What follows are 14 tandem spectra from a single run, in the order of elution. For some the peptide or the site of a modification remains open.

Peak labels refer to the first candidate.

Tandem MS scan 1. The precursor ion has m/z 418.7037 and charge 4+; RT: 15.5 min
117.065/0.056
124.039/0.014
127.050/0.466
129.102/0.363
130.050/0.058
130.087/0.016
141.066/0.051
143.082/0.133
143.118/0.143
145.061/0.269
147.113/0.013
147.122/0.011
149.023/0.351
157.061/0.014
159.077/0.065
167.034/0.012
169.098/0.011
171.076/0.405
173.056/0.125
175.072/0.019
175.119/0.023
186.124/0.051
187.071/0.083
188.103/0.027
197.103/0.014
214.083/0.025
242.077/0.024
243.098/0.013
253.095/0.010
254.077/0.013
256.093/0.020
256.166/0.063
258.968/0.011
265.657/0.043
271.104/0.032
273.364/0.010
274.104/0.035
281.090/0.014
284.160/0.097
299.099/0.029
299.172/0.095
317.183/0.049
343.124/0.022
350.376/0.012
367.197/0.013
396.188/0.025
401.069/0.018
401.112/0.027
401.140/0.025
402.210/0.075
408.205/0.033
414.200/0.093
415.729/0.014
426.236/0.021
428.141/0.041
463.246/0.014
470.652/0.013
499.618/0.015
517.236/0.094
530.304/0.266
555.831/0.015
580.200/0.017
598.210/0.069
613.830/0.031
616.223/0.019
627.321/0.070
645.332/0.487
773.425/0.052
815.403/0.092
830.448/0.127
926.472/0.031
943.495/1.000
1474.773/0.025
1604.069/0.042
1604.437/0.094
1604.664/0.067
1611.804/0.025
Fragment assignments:
147.113: y1 +K
317.183: y3 +P(ox)G
530.304: y5 +GR
265.657: y5++
645.332: y6 +D
773.425: y7 +K
830.448: y8 +G
415.729: y8++
943.495: y9 +P(ox)
613.830: y12++ +P(ox)GI
173.056: b2 +GD
616.223: b7
129.102: y1-H2O
130.087: y1-NH3
186.124: y2-H2O
299.172: y3-H2O
627.321: y6-H2O
926.472: y9-NH3
463.246: y9-H2O++
242.077: b3-H2O
299.099: b4-H2O
428.141: b5-H2O
598.210: b7-H2O
145.061: a2
414.200: prec-H2O++++
143.082: int(P(ox)G-CO)
159.077: int(GE-CO)
171.076: int(P(ox)G)
187.071: int(GE)
243.098: int(EP(ox))
256.093: int(SGE-H2O)
274.104: int(SGE)
284.160: int(P(ox)GI)
Leading candidate: GDSGEP(ox)GIP(ox)GKDGRP(ox)GK
Confidence: 75%

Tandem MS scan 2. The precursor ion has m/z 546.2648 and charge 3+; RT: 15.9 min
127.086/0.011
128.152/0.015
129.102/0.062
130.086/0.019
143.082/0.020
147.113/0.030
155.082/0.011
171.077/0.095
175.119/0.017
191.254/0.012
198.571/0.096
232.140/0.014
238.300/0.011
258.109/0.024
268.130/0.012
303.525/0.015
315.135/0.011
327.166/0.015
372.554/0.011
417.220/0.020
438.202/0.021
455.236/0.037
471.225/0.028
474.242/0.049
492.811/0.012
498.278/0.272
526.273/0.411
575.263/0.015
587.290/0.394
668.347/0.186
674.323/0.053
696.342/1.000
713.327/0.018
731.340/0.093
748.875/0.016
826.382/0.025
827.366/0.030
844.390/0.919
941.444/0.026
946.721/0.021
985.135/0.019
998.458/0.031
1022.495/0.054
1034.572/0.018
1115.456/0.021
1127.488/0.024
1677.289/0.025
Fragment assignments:
175.119: y1 +R
232.140: y2 +G
417.220: y4 +AN
474.242: y5 +G
587.290: y6 +P(ox)
674.323: y7 +S
731.340: y8 +G
844.390: y9 +P(ox)
941.444: y10 +P
471.225: y10++
998.458: y11 +G
455.236: b5
526.273: b6 +A
696.342: b8 +P(ox)G
713.327: y8-H2O
826.382: y9-H2O
827.366: y9-NH3
498.278: a6
668.347: a8
127.086: int(GP-CO)
143.082: int(P(ox)G-CO)
155.082: int(GP)
171.077: int(P(ox)G)
258.109: int(P(ox)GS)
268.130: int(P(ox)GP)
Leading candidate: RGPSGAP(ox)GPP(ox)GSP(ox)GANGR
Confidence: 75%

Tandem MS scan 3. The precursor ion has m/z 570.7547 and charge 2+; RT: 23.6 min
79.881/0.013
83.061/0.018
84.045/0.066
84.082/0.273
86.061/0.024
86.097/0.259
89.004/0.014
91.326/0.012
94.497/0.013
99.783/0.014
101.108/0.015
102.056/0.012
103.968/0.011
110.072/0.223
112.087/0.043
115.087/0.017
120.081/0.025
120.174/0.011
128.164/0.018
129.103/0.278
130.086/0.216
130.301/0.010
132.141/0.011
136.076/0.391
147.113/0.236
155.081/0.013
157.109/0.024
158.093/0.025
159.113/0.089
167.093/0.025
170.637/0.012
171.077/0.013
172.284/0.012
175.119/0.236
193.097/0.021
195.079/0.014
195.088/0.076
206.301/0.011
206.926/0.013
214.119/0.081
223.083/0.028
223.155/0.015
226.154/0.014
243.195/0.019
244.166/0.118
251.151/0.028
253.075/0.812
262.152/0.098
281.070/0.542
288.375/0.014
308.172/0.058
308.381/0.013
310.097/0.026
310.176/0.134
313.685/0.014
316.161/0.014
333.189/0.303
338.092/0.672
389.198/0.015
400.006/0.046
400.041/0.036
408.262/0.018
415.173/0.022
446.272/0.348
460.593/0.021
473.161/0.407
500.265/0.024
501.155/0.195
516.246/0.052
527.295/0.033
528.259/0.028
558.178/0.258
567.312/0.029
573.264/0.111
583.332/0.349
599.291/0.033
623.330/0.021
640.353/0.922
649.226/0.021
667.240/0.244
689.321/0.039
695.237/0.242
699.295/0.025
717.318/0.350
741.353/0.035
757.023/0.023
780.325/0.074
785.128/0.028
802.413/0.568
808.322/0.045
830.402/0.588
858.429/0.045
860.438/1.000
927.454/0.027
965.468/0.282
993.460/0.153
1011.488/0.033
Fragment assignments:
175.119: y1 +R
262.152: y2 +S
333.189: y3 +A
446.272: y4 +I
583.332: y5 +H
640.353: y6 +G
860.438: y8 +GY
281.070: b2 +C(pyrocam)H
338.092: b3 +G
501.155: b4 +Y
558.178: b5 +G
695.237: b6 +H
808.322: b7 +I
157.109: y1-H2O
158.093: y1-NH3
316.161: y3-NH3
623.330: y6-NH3
253.075: a2
310.097: a3
473.161: a4
667.240: a6
780.325: a7
167.093: int(HG-CO)
195.088: int(HG)
223.155: int(HI-CO)
251.151: int(HI)
308.172: int(GHI)
415.173: int(HGYG)
86.097: immonium L/I
110.072: immonium H
112.087: immonium R-NH3
136.076: immonium Y
Leading candidate: C(pyrocam)HGYGHIASR
Confidence: 75%

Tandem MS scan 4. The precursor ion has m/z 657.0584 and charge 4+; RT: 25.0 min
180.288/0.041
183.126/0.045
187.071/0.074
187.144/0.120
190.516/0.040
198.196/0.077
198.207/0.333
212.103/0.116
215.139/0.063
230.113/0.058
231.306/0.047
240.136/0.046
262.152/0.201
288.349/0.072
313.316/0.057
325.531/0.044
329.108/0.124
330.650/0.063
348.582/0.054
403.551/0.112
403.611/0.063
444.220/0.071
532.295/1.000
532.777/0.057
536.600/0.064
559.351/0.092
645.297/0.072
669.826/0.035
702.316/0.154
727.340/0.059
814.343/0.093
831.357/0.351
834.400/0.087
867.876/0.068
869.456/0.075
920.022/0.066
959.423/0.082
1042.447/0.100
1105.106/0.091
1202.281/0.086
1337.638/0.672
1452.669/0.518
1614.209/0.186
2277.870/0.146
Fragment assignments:
532.295: y5
1337.638: y14
1452.669: y15 +D
444.220: b4
645.297: b6 +SN
702.316: b7 +G
831.357: b8 +E
959.423: b9 +Q
1042.447: b10-H2O
187.071: int(GE)
187.144: int(TL-CO)
212.103: int(QT-H2O)
215.139: int(TL)
230.113: int(QT)
Leading candidate: KNNSSNGEQTLDSSGIGSTTN(deam)GSGRR
Confidence: 90%
Modifications: deamidation on N21
Chemical formula: C100H169N37O46
Theoretical neutral mass: 2624.2022 Da
Species: Schistosoma mansoni

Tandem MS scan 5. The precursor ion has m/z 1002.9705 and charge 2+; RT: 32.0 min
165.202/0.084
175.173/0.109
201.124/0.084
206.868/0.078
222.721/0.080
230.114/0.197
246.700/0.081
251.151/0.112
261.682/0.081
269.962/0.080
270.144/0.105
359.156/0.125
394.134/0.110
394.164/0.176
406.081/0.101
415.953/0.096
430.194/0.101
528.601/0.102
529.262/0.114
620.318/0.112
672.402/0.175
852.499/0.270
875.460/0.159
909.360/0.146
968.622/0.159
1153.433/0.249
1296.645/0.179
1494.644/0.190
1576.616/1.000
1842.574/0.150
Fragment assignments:
852.499: y7
230.114: b2 +TQ
359.156: b3 +E
430.194: b4 +A
909.360: b8
1153.433: b10 +ED
1494.644: b13 +KVN
Leading candidate: TQEALQAEEDKVNHLNK plus a calcium ion in place of two protons (+37.947 Da), site not determined
Confidence: 40%

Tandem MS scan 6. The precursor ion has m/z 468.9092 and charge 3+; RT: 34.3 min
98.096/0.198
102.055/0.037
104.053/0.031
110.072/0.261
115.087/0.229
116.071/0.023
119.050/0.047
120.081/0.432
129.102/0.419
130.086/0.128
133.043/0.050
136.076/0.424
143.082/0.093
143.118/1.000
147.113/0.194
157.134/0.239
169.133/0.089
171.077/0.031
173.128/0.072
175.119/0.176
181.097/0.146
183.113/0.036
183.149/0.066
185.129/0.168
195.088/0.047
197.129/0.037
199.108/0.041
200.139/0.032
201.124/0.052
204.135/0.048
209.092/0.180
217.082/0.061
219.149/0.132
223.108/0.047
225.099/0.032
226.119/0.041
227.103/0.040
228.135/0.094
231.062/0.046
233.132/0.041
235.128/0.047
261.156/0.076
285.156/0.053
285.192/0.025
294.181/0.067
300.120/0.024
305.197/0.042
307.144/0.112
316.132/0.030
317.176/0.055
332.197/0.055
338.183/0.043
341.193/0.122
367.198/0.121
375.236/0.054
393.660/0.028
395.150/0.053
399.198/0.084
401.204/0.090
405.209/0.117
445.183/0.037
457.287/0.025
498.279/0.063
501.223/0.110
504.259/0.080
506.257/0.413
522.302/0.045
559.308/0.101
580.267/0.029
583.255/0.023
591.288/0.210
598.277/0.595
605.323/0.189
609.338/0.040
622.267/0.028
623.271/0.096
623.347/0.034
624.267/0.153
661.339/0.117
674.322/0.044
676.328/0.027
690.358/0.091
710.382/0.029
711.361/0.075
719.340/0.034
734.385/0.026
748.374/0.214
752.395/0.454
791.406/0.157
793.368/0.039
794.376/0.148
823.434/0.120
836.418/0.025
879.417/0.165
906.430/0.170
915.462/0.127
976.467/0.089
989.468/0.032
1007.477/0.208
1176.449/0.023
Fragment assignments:
147.113: y1 +K
367.198: y3 +GY
504.259: y4 +H
591.288: y5 +S
690.358: y6 +V
791.406: y7 +T
906.430: y8 +D
1007.477: y9 +T
228.135: b2 +(cam)-IG
285.156: b3 +G
129.102: y1-H2O
130.086: y1-NH3
989.468: y9-H2O
143.118: a1
200.139: a2
445.183: int(SHGY)
110.072: immonium H
136.076: immonium Y
Leading candidate: (cam)-IGGLTDTVSHGYK
Confidence: 70%

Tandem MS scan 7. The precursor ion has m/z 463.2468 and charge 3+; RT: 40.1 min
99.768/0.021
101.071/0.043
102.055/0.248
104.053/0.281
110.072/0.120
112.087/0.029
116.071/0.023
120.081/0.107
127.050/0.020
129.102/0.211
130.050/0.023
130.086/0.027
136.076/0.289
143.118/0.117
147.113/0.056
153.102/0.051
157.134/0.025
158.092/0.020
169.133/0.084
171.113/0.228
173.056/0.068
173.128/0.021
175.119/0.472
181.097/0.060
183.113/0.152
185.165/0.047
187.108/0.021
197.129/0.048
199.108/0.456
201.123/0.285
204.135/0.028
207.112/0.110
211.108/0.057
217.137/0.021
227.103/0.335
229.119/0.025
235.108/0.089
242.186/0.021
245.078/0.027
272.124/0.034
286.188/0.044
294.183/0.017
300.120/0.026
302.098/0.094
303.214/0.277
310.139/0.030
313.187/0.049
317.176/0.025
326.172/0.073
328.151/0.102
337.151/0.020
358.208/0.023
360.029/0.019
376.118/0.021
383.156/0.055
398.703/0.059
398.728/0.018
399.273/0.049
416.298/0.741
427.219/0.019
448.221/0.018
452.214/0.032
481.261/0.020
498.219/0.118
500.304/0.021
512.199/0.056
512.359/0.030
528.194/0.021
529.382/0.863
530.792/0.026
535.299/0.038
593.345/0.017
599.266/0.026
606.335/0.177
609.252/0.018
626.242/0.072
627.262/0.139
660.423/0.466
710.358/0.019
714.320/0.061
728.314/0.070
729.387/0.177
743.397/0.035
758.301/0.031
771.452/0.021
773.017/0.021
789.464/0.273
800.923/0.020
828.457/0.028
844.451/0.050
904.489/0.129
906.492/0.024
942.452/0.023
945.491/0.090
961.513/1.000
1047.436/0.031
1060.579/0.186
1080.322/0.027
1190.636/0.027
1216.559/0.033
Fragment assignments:
175.119: y1 +R
303.214: y2 +K
416.298: y3 +L
529.382: y4 +L
660.423: y5 +M
789.464: y6 +E
904.489: y7 +D
961.513: y8 +G
481.261: y8++
1060.579: y9 +V
530.792: y9++
199.108: b2 +TP
328.151: b3 +E
427.219: b4 +V
599.266: b6 +GD
728.314: b7 +E
158.092: y1-NH3
286.188: y2-NH3
399.273: y3-NH3
512.359: y4-NH3
771.452: y6-H2O
181.097: b2-H2O
310.139: b3-H2O
171.113: a2
173.056: int(GD)
201.123: int(EV-CO)
211.108: int(EV-H2O)
227.103: int(PE)
229.119: int(EV)
242.186: int(LK)
245.078: int(DE)
272.124: int(VGD)
302.098: int(GDE)
326.172: int(PEV)
376.118: int(DEM)
498.219: int(PEVGD)
627.262: int(PEVGDE)
102.055: immonium E
104.053: immonium M
112.087: immonium R-NH3
Leading candidate: TPEVGDEMLLKR
Confidence: 99%
Modifications: none
Chemical formula: C59H102N16O20S
Theoretical neutral mass: 1386.7177 Da
Species: Schistosoma mansoni
Cleavage: one end was not made by the enzyme

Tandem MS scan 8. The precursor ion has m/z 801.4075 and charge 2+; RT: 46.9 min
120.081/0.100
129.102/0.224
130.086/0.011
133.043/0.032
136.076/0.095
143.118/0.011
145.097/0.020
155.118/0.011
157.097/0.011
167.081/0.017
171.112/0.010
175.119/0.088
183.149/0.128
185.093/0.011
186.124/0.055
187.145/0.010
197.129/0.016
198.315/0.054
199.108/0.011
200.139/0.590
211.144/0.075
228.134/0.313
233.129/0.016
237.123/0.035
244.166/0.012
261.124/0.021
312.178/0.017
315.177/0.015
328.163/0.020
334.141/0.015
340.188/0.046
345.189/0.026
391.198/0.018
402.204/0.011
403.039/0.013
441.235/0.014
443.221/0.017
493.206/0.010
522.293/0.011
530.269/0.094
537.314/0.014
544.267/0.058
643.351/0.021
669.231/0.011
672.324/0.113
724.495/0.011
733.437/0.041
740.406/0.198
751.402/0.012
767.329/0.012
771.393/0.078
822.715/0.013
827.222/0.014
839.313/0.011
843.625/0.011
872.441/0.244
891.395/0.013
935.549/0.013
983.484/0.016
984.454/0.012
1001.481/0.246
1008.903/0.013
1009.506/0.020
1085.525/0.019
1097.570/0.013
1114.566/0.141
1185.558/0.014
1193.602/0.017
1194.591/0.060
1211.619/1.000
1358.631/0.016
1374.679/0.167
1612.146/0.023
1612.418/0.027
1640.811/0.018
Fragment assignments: no assignments
Leading candidate: unassigned

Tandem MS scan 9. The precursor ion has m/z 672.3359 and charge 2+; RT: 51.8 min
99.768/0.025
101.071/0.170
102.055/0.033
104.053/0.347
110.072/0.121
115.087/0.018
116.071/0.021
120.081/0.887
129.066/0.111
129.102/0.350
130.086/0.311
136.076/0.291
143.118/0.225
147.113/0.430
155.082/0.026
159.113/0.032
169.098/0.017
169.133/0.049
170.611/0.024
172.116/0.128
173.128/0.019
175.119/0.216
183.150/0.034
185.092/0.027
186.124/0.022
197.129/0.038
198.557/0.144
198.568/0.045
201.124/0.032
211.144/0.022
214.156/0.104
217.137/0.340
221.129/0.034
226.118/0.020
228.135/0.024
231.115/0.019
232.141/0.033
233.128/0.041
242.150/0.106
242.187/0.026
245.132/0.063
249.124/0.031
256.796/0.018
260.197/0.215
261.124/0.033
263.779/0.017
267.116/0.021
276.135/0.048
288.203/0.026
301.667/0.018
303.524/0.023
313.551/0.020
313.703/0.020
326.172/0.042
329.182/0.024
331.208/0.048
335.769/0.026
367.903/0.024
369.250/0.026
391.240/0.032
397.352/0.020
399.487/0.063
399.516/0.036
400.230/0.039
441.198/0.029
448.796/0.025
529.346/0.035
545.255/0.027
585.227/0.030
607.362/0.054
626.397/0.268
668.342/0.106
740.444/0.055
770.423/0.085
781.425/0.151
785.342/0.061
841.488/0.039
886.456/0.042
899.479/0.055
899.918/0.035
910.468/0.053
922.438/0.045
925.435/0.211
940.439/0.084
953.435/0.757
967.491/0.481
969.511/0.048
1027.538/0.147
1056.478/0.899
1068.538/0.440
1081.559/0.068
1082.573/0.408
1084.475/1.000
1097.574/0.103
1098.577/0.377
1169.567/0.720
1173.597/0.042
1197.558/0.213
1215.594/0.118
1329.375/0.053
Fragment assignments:
147.113: y1 +K
260.197: y2 +I
391.240: y3 +M
910.468: y8
967.491: y9 +G
1068.538: y10 +T
1215.594: y11 +F
129.066: b2 +GA
276.135: b3 +F
585.227: b6 +TGE(na)
785.342: b8 +IS
953.435: b10 +PA
1084.475: b11 +M
1197.558: b12 +I
129.102: y1-H2O
130.086: y1-NH3
242.187: y2-H2O
101.071: a2
925.435: a10
1056.478: a11
1169.567: a12
169.098: int(PA)
173.128: int(IS-CO)
185.092: int(SP)
201.124: int(IS)
217.137: int(MI-CO)
221.129: int(FT-CO)
231.115: int(FT-H2O)
245.132: int(MI)
249.124: int(FT)
104.053: immonium M
120.081: immonium F
Leading candidate: GAFTGEISPAMIK, carrying a sodium ion in place of a proton (+21.982 Da) at an undetermined site
Confidence: 90%
Species: Schistosoma mansoni

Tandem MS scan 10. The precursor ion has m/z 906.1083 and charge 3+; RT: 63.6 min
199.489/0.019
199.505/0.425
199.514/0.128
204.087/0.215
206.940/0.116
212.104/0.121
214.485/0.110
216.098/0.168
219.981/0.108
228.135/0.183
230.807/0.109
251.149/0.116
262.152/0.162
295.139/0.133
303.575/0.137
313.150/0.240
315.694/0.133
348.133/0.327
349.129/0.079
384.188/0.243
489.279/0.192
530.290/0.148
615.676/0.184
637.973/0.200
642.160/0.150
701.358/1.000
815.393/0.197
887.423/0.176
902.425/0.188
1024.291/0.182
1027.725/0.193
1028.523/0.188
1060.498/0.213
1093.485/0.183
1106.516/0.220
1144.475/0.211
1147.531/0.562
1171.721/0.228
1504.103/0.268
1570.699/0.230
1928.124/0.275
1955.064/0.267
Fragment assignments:
262.152: y2 +SR
489.279: y4 +NL
701.358: y6 +PD
815.393: y7 +N
902.425: y8 +S
1060.498: y10 +GT
1147.531: y11 +S
228.135: b3 +GGL
295.139: int(PTN-H2O)
313.150: int(PTN)
384.188: int(PTNA)
Leading candidate: GGLLDC(cam)M(ox)PVLPTNALSGTSNPDNLSR at M+1
Confidence: 60%
Not ruled out: GGLLDC(cam)MP(ox)VLPTNALSGTSNPDNLSR at M+1 (prob. 15%); GGLLDC(cam)MPVLP(ox)TNALSGTSNPDNLSR at M+1 (prob. 15%)

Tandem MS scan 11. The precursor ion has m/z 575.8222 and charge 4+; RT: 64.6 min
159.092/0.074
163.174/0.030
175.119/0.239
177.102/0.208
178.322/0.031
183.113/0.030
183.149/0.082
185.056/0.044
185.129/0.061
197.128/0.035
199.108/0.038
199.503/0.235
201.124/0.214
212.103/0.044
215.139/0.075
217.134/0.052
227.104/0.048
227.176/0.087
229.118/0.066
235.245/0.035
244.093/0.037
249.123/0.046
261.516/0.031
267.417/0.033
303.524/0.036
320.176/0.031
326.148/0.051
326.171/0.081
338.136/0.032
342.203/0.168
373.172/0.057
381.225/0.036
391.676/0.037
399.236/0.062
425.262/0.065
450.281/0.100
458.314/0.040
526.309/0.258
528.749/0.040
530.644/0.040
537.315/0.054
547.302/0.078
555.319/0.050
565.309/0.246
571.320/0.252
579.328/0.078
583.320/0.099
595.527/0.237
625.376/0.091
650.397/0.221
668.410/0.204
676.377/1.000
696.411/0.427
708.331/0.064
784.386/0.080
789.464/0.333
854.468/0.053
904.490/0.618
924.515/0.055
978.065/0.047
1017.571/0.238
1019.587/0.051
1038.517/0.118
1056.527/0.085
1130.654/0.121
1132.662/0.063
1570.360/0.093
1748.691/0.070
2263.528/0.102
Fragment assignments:
175.119: y1 +R
450.281: y3 +KF
579.328: y4 +E
676.377: y5 +P
789.464: y6 +I
904.490: y7 +D
1017.571: y8 +L
1130.654: y9 +L
399.236: b3 +EIR
583.320: b5 +PS
696.411: b6 +L
854.468: b8 +TG
1056.527: b10 +SD
217.134: y3-NH3++
381.225: b3-H2O
565.309: b5-H2O
1038.517: b10-H2O
215.139: a2
668.410: a6
571.320: prec-NH3++++
183.113: int(SL-H2O)
199.108: int(PE-CO)
201.124: int(SL)
227.104: int(PE)
227.176: int(IL)
229.118: int(DI)
326.171: int(DIP)
342.203: int(DIL)
373.172: int(GSDI)
Leading candidate: EIRPSLTGSDILLDIPEKFR at M+1
Confidence: 99%
Modifications: none
Chemical formula: C103H171N27O32
Theoretical neutral mass: 2298.2583 Da
Species: Schistosoma mansoni

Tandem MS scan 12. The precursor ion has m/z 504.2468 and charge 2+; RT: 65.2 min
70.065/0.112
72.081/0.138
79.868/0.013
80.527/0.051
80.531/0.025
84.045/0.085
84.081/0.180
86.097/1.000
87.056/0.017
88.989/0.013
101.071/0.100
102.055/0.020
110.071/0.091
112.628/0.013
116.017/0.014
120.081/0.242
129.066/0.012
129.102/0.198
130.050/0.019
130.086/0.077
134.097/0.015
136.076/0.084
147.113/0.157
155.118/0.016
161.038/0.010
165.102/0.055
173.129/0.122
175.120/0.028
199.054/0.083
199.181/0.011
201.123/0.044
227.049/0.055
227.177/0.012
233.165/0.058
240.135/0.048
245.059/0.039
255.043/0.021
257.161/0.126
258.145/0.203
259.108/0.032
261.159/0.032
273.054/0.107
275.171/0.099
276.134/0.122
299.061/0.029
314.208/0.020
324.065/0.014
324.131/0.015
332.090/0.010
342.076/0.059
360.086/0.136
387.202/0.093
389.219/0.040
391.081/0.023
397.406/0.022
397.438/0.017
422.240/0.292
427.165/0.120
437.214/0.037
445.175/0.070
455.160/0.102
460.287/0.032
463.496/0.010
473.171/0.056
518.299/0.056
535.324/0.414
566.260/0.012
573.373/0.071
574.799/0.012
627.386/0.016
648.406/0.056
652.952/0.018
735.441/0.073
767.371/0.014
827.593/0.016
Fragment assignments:
147.113: y1 +K
275.171: y2 +Q
422.240: y3 +F
535.324: y4 +L
648.406: y5 +L
735.441: y6 +S
273.054: b2 +C(pyrocam)E
360.086: b3 +S
473.171: b4 +L
129.102: y1-H2O
130.086: y1-NH3
257.161: y2-H2O
258.145: y2-NH3
518.299: y4-NH3
255.043: b2-H2O
342.076: b3-H2O
455.160: b4-H2O
116.017: a1
245.059: a2
332.090: a3
445.175: a4
173.129: int(SL-CO)
199.181: int(LL-CO)
201.123: int(SL)
227.177: int(LL)
233.165: int(LF-CO)
261.159: int(LF)
276.134: int(FQ)
314.208: int(SLL)
389.219: int(LFQ)
84.045: immonium E-H2O
84.081: immonium K-NH3
86.097: immonium L/I
101.071: immonium Q
102.055: immonium E
120.081: immonium F
Leading candidate: C(pyrocam)ESLLFQK
Confidence: 75%

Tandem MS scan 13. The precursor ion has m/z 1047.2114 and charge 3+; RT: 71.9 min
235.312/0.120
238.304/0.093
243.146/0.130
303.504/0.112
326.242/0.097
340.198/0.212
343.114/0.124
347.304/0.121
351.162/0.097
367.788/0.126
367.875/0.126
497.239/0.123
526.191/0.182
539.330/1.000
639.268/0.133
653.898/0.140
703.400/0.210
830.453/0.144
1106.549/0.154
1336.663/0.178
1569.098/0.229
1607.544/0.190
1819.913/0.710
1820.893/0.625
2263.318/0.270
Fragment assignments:
539.330: y5
830.453: y7 +QY
1106.549: y9 +FQ(deam)
1336.663: y11 +ET
1819.913: y15
526.191: b6-NH3
639.268: b7-NH3
243.146: int(NK)
326.242: int(LLV)
340.198: int(PNK)
Leading candidate: NGDAANILLVPNKPLC(cam)LETFQ(deam)QYPPLGR
Confidence: 55%

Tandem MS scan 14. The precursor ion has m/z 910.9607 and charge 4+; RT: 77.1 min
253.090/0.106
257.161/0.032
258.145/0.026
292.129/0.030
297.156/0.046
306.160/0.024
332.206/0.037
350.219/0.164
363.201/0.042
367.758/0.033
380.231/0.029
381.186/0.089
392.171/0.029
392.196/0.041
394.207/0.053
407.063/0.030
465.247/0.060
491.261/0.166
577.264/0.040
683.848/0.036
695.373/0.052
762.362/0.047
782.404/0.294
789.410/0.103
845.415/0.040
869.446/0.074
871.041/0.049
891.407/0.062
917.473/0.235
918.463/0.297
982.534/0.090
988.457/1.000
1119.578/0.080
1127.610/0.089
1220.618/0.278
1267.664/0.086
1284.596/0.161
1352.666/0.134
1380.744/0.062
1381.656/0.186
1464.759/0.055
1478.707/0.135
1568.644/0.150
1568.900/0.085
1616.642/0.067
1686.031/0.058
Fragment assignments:
762.362: y6
891.407: y7 +E
988.457: y8 +P
1284.596: y11 +PAQ
1381.656: y12 +P
1478.707: y13 +P
577.264: b5
789.410: b7 +IV
917.473: b8 +Q
1127.610: b10 +PI
292.129: int(YQ)
297.156: int(PAQ)
363.201: int(APPP)
394.207: int(PPAQ)
491.261: int(PPPAQ)
Leading candidate: KAFDDIVQPIISSLYQQSGAPPPAQPETERDEL at M+1
Confidence: 85%
Modifications: none
Chemical formula: C161H251N41O55
Theoretical neutral mass: 3638.8104 Da
Species: Schistosoma mansoni

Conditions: The sample was taken from Schistosoma mansoni. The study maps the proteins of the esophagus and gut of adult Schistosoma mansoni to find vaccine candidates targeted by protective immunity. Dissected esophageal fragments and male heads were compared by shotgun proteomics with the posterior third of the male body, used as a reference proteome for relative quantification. The proteins were cleaved with trypsin.